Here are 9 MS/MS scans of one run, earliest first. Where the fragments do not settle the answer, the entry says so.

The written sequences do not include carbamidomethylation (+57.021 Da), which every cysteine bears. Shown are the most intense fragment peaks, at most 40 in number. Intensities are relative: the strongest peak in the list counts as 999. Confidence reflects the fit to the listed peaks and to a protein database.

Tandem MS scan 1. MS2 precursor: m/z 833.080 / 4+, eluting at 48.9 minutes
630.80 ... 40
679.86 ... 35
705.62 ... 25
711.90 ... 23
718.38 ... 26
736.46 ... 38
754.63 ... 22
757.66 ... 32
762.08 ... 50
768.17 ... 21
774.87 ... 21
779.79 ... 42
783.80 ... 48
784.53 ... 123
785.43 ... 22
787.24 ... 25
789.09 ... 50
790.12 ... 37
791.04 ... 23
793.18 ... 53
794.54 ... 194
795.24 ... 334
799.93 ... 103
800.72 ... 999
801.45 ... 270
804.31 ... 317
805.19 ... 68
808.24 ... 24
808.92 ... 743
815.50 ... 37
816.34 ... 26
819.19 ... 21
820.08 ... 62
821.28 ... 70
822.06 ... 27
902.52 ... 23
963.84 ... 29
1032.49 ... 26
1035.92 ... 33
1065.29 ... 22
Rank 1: HS[Phospho]SDVLKEESEDDQNHSDEDNTEVS[Phospho]PVK (confidence 15%); or HSSDVLKEESEDDQNHS[Phospho]DEDNTEVS[Phospho]PVK (confidence 10%); or HSS[Phospho]DVLKEESEDDQNHSDEDNTEVS[Phospho]PVK (confidence 10%); or HSSDVLKEES[Phospho]EDDQNHSDEDNTEVS[Phospho]PVK (confidence 10%)
Same sequence; the site is what is uncertain.
Ions assigned, taking the likeliest candidate:
808.92 → precursor-H3PO4++++

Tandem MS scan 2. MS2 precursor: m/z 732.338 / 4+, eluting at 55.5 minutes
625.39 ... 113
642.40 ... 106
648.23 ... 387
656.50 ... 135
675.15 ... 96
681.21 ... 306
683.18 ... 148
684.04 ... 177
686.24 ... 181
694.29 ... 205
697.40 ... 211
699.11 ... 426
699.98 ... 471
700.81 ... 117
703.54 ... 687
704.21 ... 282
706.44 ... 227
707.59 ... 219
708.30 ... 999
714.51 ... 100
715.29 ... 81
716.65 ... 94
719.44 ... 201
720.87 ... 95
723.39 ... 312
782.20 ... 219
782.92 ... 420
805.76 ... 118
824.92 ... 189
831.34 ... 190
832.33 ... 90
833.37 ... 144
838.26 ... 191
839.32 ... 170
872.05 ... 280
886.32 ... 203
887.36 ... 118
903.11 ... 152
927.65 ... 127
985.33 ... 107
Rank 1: ANKTS[Phospho]PTSGEGTRPGGIIHVYGDDSSDK (confidence 65%); or ANKTSPTS[Phospho]GEGTRPGGIIHVYGDDSSDK (confidence 15%); or ANKTSPT[Phospho]SGEGTRPGGIIHVYGDDSSDK (confidence 5%); or ANKT[Phospho]SPTSGEGTRPGGIIHVYGDDSSDK (confidence 5%)
Same sequence; the site is what is uncertain.
Ions assigned, taking the likeliest candidate:
648.23 → b19+++ or y6-H2O+
681.21 → b20+++
703.54 → y13++
708.30 → precursor-H3PO4++++
723.39 → y7+
886.32 → y8+
887.36 → y8+ iso1
903.11 → b18++
985.33 → y9+

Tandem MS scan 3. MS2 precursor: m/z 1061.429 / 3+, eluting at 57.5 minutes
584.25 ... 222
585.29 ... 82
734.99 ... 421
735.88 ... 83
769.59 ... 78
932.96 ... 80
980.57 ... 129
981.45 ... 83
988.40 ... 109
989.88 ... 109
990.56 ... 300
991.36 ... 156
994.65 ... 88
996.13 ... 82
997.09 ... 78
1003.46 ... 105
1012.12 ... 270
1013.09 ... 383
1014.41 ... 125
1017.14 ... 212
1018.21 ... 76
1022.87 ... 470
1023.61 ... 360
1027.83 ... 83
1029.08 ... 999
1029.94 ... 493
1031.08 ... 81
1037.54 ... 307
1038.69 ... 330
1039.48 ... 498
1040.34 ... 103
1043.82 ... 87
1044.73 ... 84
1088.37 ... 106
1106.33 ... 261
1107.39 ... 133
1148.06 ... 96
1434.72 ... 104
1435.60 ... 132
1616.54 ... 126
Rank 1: GGSLGCQTETDPDTQS[Phospho]PPYMGATS[Phospho]PPKDK (confidence 65%); or GGSLGCQTETDPDT[Phospho]QSPPYMGATS[Phospho]PPKDK (confidence 10%); or GGSLGCQTETDPDTQS[Phospho]PPYMGAT[Phospho]SPPKDK (confidence 5%)
Same sequence; the site is what is uncertain.
Ions assigned, taking the likeliest candidate:
584.25 → y5+
585.29 → y5+ iso1
734.99 → y13++
769.59 → y14-H3PO4++
932.96 → y16++
980.57 → y9+
981.45 → y9+ iso1
989.88 → y18-H3PO4++
990.56 → y17++
994.65 → y26+++
1023.61 → y27+++
1029.08 → precursor-H3PO4+++
1038.69 → y18++
1088.37 → b11-H2O+
1106.33 → b11+
1107.39 → b11+ iso1
1434.72 → y25++
1616.54 → b16-H3PO4+

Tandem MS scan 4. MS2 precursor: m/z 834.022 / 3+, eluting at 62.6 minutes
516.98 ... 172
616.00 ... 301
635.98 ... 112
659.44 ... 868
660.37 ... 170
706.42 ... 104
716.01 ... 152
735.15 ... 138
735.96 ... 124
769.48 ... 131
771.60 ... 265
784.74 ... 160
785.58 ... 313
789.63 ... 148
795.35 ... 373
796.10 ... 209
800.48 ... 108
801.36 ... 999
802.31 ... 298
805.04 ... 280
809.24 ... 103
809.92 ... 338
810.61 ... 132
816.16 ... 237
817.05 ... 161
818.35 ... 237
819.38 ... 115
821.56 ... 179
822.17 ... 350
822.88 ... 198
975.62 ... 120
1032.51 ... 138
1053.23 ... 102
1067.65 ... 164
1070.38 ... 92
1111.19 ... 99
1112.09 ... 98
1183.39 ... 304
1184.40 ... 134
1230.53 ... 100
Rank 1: QSYGES[Phospho]PQLLSPTPTEGDQDDR (confidence 45%); or QS[Phospho]YGESPQLLSPTPTEGDQDDR (confidence 10%); or QSY[Phospho]GESPQLLSPTPTEGDQDDR (confidence 5%)
Same sequence; the site is what is uncertain.
Ions assigned, taking the likeliest candidate:
516.98 → y9++
616.00 → y11++
635.98 → b11++
659.44 → y12++
716.01 → y13++
735.15 → b13++
801.36 → precursor-H3PO4+++
975.62 → b18-H2O++
1032.51 → y9+
1070.38 → b9+
1183.39 → b10+
1184.40 → b10+ iso1
1230.53 → y11+

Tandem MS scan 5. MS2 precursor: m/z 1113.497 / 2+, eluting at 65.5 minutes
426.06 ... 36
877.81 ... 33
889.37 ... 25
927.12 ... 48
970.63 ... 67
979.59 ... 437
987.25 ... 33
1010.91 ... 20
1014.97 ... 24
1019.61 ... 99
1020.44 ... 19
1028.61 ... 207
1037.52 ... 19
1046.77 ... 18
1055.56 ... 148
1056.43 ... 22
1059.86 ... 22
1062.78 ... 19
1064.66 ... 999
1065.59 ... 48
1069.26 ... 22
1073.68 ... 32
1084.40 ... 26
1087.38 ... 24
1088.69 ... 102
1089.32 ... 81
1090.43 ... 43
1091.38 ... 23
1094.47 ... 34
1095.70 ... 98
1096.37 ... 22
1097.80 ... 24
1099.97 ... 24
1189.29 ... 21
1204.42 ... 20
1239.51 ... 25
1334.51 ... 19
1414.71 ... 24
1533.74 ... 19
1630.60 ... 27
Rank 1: AVPNVDAGSIISDTERS[Phospho]DDGK (confidence 65%); or AVPNVDAGSIISDT[Phospho]ERSDDGK (confidence 25%)
Same sequence; the site is what is uncertain.
Ions assigned, taking the likeliest candidate:
889.37 → y8-H3PO4+
979.59 → y19-H3PO4++ or y18++
987.25 → y8+
1019.61 → b11-H2O+ or y19-H2O++
1028.61 → y19++
1037.52 → b11+
1064.66 → precursor-H3PO4++
1084.40 → y9-H2O+
1189.29 → y10+
1204.42 → y11-H3PO4+
1239.51 → b13+
1630.60 → y15+

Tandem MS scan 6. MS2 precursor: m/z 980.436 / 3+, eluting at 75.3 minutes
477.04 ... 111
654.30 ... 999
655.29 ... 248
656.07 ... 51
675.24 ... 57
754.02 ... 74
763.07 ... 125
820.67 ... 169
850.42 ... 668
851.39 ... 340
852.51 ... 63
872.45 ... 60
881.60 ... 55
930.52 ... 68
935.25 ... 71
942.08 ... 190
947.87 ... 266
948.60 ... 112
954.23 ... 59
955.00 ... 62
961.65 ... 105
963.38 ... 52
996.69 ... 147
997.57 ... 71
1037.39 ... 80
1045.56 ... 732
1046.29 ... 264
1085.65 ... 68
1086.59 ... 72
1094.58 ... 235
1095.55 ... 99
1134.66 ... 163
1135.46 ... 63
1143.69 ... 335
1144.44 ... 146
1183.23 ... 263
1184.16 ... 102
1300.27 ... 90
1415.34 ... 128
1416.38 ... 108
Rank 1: TYET[Phospho]PPPS[Phospho]PGLDPTFSNQPVPPDAVR (confidence 55%); or TY[Phospho]ETPPPS[Phospho]PGLDPTFSNQPVPPDAVR (confidence 15%); or T[Phospho]YETPPPS[Phospho]PGLDPTFSNQPVPPDAVR (confidence 15%)
Same sequence; the site is what is uncertain.
Ions assigned, taking the likeliest candidate:
477.04 → b4-H3PO4+
654.30 → y6+
655.29 → y6+ iso1
754.02 → y14-H2O++
763.07 → y14++
820.67 → y15++
850.42 → y8+
851.39 → y8+ iso1
935.25 → b8-H3PO4+
947.87 → precursor-H3PO4+++
954.23 → y18++
996.69 → b18-H3PO4++
1045.56 → b18++
1085.65 → y21-H3PO4++
1094.58 → b20-H3PO4++
1134.66 → y21++ or b20-H2O++
1143.69 → b20++
1183.23 → y22++ or b21-H2O++
1300.27 → b11+
1415.34 → b12+
1416.38 → b12+ iso1

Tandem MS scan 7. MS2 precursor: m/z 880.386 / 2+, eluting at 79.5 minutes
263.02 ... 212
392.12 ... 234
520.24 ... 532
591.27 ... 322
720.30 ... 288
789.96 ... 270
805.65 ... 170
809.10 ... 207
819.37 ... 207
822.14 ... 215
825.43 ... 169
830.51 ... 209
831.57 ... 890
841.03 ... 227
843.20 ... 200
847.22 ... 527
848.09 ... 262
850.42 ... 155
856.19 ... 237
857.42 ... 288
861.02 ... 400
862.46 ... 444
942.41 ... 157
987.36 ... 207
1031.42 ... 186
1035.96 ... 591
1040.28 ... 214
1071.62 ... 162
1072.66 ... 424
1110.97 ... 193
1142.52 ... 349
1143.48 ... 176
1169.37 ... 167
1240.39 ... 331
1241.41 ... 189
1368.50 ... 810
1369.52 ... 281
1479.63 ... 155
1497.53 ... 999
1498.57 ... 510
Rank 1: DTTDELS[Phospho]VVEAKEPF (confidence 80%); or DT[Phospho]TDELSVVEAKEPF (confidence 10%); or DTT[Phospho]DELSVVEAKEPF (confidence 5%)
Same sequence; the site is what is uncertain.
Ions assigned, taking the likeliest candidate:
263.02 → y2+
392.12 → y3+
520.24 → y4+
591.27 → y5+
720.30 → y6+
819.37 → y7+
831.57 → precursor-H3PO4++
843.20 → b8-H3PO4+
942.41 → b9-H3PO4+
987.36 → y9-H3PO4+
1040.28 → b9+
1142.52 → b11-H3PO4+
1143.48 → b11-H3PO4+ iso1
1169.37 → b10+
1240.39 → b11+
1241.41 → b11+ iso1
1368.50 → b12+
1369.52 → b12+ iso1
1479.63 → b13-H2O+
1497.53 → b13+
1498.57 → b13+ iso1

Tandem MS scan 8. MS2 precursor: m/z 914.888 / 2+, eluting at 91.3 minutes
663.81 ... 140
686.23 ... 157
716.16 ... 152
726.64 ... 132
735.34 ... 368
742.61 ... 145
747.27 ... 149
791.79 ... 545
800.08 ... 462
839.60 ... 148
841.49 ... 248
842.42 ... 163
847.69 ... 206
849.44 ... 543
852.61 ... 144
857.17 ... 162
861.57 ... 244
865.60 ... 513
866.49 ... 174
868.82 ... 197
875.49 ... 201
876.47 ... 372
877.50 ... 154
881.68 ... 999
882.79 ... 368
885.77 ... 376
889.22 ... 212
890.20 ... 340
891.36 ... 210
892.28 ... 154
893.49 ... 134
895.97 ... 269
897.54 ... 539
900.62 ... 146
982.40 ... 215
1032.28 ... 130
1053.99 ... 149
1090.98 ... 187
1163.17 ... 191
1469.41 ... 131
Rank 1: QLTVES[Phospho]DESGDDLLDI (confidence 40%); or QLT[Phospho]VESDESGDDLLDI (confidence 15%)
Same sequence; the site is what is uncertain.
Ions assigned, taking the likeliest candidate:
865.60 → precursor-H3PO4++
982.40 → b8+
1469.41 → b13+

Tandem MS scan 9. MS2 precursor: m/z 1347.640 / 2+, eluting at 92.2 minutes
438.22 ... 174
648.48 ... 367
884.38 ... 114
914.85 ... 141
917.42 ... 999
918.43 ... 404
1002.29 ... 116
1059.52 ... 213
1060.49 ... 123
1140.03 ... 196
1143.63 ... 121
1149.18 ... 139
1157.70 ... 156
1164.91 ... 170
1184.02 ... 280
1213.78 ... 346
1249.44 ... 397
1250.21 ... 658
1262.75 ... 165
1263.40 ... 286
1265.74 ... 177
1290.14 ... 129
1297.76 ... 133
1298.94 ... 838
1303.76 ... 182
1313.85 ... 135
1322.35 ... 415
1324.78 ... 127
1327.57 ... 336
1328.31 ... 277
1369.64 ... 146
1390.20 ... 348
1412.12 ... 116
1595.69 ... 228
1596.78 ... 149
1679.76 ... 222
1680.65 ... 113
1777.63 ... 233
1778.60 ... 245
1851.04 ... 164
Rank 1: GIPLPT[Phospho]GDTS[Phospho]PEPELLPGDPLPPPK (confidence 40%); or GIPLPTGDT[Phospho]S[Phospho]PEPELLPGDPLPPPK (confidence 40%); or GIPLPT[Phospho]GDT[Phospho]SPEPELLPGDPLPPPK (confidence 5%)
Same sequence; the site is what is uncertain.
Ions assigned, taking the likeliest candidate:
438.22 → y4+
648.48 → y6+
917.42 → y9+
918.43 → y9+ iso1
1143.63 → y11+
1157.70 → y21++
1164.91 → y22-H3PO4++
1213.78 → y23-H3PO4++ or y22++
1262.75 → y23++
1298.94 → precursor-H3PO4++
1369.64 → y13+
1595.69 → y15+
1596.78 → y15+ iso1
1679.76 → b16-H3PO4+
1680.65 → b16-H3PO4+ iso1
1777.63 → b16+
1778.60 → b16+ iso1

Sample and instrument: Sample species: Mus musculus. Sample conditions: material: hippocampus; time: 9 months of age; extract: TiO2-enriched phosphopeptides. Proteolytic enzyme: trypsin. Acquisition details: instrument LTQ Orbitrap Elite, fragmentation CID. Fragments were measured at unit resolution, so match them within 0.5 m/z.